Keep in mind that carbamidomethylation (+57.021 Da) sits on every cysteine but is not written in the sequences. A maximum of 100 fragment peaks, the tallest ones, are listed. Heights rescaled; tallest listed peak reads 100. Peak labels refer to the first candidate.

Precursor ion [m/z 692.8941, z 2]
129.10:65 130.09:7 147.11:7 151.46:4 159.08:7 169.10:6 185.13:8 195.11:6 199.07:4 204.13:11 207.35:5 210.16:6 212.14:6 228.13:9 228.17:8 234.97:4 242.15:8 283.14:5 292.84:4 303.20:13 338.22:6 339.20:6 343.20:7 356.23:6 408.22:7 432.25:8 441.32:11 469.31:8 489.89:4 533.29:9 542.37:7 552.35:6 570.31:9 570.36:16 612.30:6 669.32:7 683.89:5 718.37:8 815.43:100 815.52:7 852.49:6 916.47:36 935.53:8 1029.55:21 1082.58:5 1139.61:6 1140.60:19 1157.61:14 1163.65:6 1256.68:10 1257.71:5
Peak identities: no ion series assigned
Top hit: not identified
Measured neutral mass: 1383.774 Da

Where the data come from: The protease here was trypsin. Spectra from Orbitrap Exploris 480, fragmentation method HCD.